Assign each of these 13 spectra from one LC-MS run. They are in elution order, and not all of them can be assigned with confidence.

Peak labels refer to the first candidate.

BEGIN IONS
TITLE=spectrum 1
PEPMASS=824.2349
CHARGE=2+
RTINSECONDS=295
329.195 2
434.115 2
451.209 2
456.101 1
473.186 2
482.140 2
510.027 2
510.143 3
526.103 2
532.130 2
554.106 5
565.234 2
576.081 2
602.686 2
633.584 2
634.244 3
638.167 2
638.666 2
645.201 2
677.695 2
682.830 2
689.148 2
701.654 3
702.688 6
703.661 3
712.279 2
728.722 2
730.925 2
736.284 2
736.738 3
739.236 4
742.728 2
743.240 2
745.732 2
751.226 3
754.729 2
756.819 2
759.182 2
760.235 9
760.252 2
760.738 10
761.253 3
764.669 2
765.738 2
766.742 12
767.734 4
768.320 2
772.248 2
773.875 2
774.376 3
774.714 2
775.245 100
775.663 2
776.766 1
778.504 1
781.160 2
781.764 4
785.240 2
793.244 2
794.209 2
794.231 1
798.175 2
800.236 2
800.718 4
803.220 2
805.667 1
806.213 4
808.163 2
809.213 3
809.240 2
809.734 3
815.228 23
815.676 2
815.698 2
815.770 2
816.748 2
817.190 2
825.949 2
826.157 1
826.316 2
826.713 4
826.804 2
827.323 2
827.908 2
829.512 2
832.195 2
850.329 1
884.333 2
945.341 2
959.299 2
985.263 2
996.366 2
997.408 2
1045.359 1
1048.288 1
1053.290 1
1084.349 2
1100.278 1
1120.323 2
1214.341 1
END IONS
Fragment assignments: none made
Call: no peptide assigned

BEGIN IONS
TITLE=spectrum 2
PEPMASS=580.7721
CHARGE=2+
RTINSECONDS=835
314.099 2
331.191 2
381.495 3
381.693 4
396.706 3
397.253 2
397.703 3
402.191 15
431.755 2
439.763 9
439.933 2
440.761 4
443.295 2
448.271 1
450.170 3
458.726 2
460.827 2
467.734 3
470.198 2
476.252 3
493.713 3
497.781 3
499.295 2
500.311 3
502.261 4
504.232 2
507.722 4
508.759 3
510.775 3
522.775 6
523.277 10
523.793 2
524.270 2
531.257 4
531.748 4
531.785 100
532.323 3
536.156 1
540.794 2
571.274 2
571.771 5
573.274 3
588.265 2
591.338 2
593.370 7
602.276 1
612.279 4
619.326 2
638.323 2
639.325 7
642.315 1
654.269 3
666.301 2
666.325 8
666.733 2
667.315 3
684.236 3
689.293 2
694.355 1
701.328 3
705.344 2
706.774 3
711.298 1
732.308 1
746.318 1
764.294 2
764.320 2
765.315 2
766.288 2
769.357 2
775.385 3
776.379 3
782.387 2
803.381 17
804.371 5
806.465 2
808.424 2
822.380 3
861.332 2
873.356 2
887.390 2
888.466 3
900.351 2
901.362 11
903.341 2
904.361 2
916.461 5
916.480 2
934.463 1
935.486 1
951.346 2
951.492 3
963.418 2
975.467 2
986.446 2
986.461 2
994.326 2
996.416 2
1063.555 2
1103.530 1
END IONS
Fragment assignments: 397.253 -> y3; 593.370 -> y5; 439.763 -> y7^2+; 764.294 -> b6; 901.362 -> b7; 507.722 -> b8^2+; 314.099 -> b3-H3PO4; 470.198 -> b4-H3PO4; 666.325 -> b6-H3PO4; 803.381 -> b7-H3PO4; 402.191 -> b7-H3PO4^2+; 916.461 -> b8-H3PO4; 996.416 -> b8-H2O; 458.726 -> b8-H3PO4^2+; 873.356 -> a7; 531.785 -> p-H3PO4^2+; 571.771 -> p-H2O^2+
Call: S[Phospho]DERPVHIK 0.80

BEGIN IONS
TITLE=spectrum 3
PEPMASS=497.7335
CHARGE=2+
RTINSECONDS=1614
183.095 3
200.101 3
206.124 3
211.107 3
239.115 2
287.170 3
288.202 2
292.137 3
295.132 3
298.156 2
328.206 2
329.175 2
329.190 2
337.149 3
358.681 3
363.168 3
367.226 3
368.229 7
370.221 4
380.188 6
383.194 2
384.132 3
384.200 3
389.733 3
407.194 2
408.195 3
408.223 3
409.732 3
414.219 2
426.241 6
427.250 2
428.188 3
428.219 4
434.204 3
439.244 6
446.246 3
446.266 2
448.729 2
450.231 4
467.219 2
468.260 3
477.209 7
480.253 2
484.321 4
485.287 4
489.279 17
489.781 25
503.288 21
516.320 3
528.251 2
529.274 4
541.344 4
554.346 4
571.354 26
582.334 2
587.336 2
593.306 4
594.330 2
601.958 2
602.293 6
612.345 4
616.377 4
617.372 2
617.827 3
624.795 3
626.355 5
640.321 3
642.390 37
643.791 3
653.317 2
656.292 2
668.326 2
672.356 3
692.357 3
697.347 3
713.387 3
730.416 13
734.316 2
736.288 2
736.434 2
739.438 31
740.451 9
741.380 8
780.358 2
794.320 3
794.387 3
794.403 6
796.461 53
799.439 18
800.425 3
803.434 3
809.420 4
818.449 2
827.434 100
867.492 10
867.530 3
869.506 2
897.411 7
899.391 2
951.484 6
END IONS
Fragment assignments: none made
Call: unidentified

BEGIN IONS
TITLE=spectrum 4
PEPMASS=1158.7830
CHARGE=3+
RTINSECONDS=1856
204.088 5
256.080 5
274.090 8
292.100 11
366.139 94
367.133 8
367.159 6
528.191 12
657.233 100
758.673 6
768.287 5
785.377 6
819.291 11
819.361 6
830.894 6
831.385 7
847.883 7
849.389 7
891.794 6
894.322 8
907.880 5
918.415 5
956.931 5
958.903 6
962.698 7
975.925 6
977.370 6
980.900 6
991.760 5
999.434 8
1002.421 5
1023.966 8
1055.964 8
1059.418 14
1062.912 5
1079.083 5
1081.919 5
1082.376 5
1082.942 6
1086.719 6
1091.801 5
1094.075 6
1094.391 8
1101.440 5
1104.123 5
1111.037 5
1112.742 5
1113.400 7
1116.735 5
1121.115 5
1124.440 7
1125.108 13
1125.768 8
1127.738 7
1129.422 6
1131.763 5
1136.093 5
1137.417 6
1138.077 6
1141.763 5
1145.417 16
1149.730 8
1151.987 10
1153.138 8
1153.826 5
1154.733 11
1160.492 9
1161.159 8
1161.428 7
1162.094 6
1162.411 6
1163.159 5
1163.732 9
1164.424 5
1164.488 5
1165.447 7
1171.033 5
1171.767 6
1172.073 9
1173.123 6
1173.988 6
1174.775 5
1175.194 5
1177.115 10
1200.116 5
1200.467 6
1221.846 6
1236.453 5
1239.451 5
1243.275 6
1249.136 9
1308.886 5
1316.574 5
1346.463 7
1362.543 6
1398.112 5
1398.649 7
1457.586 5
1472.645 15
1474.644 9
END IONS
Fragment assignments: none made
Call: no reliable match

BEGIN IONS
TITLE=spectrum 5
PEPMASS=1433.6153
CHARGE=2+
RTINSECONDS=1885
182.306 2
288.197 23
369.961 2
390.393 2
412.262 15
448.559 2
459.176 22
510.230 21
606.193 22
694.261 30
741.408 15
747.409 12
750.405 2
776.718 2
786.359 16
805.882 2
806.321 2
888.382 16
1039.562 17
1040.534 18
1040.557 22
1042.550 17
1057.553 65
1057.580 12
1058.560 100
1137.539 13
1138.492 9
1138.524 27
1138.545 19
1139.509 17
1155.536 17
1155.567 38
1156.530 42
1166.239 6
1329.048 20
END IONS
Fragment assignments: none made
Call: no peptide assigned

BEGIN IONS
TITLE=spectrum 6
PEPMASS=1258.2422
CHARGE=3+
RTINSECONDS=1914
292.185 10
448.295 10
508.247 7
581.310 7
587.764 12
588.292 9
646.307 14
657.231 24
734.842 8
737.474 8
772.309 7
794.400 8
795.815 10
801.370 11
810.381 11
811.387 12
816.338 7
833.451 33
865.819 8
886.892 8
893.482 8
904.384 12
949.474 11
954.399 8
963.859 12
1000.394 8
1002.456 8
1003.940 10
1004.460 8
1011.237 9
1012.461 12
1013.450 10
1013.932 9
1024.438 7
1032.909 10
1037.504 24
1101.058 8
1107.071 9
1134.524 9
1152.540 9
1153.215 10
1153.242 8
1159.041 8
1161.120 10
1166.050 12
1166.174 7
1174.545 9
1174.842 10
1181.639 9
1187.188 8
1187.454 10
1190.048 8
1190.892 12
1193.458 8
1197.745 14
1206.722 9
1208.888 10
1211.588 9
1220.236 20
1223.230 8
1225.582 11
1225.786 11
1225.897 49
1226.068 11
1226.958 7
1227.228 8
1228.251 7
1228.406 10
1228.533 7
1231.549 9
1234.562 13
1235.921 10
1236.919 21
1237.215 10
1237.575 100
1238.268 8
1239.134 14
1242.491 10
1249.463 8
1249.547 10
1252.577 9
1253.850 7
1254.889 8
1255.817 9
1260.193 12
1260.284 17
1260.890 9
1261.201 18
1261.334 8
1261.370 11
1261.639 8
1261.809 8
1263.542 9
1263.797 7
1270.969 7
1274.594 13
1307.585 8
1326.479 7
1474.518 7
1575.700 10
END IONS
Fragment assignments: none made
Call: no confident match

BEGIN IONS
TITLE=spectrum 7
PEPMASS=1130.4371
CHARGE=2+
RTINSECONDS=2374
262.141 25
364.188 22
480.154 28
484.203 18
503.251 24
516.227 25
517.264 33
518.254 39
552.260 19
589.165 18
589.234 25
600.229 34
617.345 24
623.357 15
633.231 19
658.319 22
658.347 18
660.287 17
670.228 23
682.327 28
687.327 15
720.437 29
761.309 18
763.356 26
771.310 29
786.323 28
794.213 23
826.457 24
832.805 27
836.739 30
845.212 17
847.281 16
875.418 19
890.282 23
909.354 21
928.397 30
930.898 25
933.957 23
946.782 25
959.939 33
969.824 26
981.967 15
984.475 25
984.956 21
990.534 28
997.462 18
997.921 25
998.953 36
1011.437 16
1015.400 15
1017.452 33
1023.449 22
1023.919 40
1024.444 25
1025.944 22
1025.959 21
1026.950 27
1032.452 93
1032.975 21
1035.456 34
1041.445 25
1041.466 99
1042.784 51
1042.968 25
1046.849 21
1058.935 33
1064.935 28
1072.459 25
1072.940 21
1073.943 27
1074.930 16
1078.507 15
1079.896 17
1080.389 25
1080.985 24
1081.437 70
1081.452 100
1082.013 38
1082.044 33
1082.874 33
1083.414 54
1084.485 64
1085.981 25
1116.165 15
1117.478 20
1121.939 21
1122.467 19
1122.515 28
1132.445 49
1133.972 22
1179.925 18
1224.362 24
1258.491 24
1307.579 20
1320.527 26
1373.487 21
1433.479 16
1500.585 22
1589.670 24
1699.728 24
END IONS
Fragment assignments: none made
Call: no peptide assigned

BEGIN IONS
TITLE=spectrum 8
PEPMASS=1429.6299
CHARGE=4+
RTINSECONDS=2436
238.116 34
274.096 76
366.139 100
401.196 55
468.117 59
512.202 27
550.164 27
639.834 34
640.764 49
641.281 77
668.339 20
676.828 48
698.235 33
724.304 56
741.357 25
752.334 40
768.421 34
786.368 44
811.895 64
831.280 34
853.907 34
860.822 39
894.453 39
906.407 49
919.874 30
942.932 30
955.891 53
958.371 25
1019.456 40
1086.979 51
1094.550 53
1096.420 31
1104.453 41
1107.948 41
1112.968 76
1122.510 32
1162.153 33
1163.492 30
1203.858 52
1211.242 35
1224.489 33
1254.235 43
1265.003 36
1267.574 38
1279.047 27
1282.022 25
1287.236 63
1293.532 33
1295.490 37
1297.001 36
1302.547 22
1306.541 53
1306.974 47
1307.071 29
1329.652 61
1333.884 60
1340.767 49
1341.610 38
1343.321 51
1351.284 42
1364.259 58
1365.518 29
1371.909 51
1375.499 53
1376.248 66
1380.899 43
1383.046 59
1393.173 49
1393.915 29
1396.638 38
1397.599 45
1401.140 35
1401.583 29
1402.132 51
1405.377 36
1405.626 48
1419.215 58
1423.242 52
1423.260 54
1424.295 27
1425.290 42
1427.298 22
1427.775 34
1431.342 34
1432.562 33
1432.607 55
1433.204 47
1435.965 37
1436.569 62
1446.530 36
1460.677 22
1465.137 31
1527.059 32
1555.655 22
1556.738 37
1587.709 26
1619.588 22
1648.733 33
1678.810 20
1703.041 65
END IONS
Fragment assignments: none made
Call: no reliable match

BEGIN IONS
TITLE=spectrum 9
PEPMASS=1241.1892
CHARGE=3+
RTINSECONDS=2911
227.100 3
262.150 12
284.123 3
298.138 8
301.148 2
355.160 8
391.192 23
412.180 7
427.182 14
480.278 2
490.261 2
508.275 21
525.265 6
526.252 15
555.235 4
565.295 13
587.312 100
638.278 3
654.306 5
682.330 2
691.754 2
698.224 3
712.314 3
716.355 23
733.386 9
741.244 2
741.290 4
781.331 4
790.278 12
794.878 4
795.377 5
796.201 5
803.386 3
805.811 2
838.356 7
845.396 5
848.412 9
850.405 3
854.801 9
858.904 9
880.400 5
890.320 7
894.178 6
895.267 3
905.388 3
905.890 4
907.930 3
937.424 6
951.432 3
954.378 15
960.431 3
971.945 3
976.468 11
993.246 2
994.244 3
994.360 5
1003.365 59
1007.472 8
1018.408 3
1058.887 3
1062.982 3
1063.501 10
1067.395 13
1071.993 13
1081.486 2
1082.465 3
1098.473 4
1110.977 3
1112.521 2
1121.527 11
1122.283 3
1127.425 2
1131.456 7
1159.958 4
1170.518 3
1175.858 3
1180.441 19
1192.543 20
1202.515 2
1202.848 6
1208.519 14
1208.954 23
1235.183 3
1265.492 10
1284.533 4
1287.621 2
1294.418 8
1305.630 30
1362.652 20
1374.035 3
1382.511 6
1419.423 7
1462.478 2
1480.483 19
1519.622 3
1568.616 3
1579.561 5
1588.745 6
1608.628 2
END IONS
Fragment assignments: none made
Call: unidentified

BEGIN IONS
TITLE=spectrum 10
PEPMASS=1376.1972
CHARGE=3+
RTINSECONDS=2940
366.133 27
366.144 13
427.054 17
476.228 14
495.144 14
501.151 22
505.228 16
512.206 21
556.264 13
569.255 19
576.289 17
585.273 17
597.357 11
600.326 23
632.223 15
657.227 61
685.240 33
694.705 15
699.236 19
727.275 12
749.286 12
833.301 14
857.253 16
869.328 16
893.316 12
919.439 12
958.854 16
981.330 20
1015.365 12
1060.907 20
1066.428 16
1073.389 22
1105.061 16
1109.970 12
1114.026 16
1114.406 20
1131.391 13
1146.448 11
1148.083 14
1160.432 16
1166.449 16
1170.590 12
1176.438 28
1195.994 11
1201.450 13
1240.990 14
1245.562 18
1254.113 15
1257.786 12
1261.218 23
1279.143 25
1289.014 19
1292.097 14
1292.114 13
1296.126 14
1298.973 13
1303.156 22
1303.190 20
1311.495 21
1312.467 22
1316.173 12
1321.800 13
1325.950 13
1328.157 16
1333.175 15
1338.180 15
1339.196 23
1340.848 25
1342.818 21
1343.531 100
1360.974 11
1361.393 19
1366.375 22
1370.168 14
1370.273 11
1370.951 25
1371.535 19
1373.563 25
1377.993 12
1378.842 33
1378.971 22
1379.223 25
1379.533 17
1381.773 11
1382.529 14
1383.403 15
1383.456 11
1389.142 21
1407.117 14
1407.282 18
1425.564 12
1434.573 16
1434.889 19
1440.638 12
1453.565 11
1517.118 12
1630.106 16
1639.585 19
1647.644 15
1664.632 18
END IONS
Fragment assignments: none made
Call: no peptide assigned

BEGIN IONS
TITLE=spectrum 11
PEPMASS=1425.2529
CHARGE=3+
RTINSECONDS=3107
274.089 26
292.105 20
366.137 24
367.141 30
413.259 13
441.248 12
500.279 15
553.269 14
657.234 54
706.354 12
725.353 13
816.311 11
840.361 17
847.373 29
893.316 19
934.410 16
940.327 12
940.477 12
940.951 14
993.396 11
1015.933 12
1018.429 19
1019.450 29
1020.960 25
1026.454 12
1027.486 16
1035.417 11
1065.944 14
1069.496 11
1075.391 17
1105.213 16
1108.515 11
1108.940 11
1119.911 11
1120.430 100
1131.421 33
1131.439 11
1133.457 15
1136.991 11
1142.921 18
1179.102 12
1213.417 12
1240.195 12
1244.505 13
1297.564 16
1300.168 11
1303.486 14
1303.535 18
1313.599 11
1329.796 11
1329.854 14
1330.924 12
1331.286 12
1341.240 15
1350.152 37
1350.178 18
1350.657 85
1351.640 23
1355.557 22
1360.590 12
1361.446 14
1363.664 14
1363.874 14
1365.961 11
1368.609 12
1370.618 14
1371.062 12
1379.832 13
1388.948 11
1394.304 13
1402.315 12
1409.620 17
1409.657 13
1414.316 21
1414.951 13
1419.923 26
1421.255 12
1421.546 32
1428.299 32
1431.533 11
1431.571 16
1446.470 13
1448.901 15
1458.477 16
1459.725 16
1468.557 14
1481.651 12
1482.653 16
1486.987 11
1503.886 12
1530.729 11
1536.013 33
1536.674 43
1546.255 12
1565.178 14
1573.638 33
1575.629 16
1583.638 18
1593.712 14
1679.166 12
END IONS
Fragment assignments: none made
Call: none found

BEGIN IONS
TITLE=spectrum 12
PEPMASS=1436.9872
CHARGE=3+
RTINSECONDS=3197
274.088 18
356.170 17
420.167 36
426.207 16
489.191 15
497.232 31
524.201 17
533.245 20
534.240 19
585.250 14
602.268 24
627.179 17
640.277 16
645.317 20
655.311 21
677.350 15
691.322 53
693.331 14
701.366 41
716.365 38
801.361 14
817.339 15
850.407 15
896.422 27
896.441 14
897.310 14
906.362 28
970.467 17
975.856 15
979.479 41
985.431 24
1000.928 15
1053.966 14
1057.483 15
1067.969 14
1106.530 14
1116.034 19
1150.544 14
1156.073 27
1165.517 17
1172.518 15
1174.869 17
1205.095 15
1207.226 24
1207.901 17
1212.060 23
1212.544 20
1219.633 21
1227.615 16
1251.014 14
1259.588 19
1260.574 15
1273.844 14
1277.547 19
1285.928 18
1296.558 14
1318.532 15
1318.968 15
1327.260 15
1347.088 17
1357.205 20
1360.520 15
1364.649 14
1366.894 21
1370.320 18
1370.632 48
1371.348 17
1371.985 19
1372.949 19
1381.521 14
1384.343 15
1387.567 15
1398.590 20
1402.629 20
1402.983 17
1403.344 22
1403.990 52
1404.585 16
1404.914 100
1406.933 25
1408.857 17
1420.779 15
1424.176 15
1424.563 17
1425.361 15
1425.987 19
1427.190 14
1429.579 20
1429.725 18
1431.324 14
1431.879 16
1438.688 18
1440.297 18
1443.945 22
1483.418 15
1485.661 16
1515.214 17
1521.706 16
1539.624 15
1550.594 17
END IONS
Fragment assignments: none made
Call: no reliable match

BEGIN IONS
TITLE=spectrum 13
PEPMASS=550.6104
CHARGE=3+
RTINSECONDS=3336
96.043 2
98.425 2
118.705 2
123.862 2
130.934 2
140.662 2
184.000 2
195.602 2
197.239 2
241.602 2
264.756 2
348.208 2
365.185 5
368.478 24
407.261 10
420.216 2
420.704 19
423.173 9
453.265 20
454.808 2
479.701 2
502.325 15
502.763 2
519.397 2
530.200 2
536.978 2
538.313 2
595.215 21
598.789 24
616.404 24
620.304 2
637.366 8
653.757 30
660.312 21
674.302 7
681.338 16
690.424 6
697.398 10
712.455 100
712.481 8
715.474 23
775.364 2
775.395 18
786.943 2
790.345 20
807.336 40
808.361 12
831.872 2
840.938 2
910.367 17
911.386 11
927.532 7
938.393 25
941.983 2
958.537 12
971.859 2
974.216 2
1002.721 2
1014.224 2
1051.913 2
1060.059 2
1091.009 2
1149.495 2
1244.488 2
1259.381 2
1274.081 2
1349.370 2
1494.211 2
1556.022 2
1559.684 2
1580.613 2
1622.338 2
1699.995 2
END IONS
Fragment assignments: none made
Call: no confident match

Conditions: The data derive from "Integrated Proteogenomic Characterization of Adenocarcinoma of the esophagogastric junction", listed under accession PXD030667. The sample derives from Homo sapiens. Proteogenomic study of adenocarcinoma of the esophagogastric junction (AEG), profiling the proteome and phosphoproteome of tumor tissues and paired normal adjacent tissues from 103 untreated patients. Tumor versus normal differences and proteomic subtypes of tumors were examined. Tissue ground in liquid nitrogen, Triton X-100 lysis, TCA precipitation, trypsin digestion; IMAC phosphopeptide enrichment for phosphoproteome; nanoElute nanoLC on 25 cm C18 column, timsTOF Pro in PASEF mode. The enzyme used for digestion was trypsin.